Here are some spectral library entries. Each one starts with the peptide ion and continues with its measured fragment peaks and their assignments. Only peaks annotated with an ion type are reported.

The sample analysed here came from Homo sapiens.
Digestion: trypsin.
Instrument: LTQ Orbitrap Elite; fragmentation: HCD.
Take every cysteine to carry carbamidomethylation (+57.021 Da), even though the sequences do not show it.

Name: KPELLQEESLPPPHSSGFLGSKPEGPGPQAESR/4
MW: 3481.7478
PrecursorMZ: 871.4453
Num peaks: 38
101.0712 9 imm. Q
102.0551 13 imm. E
110.0716 23 imm. H
120.0815 9 imm. F
175.1199 18 y1
226.1558 19 b2
262.1519 26 y2
288.1202 46 int. AES
337.1873 11 b3-18
340.1875 24 int. PEL
355.1971 11 b3
421.2139 11 y8^2
462.2330 8 y4
468.2892 12 b4
562.7724 21 y11^2
581.3732 17 b5
687.3422 13 y6
709.4319 12 b6
740.3688 12 y22^3
838.4769 11 b7
841.4206 35 y8
848.4264 9 y17-18^2
885.4656 9 b16^2
898.4418 57 y9
944.4742 16 y19^2
967.5048 17 b8
1004.4797 9 y20-17^2
1013.0024 17 y20^2
1027.4884 16 y10
1036.5380 27 b9-18
1054.5443 37 b9
1061.5245 27 y21^2
1110.0519 30 y22^2
1124.5383 100 y11
1149.6100 24 b10-18
1158.5681 16 y23^2
1167.6321 35 b10
1396.6788 13 y14
Estimated confidence: 90%

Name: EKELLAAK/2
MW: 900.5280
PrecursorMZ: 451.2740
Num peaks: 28
101.1080 2 imm. K
102.0554 6 a1
129.1030 100 y1-18
130.0870 23 y1-17
147.1136 32 y1
200.1403 5 y2-18
201.1245 3 y2-17
218.1511 25 y2
240.1356 23 b2-18
241.1206 2 b2-17
256.1679 2 int. LAA
258.1462 6 b2
289.1885 23 y3
298.2144 4 int. LLA
338.2097 7 int. ELL-18
356.2204 8 int. ELL
369.1792 13 b3-18
378.2406 2 y7-17^2
386.7513 2 y7^2
402.2741 14 y4
427.2583 4 int. ELLA
442.2717 5 parent-18^2
482.2628 8 b4-18
515.3580 11 y5
595.3495 3 b5-18
626.3932 5 y6-18
644.4024 18 y6
666.3878 2 b6-18
Estimated confidence: 99%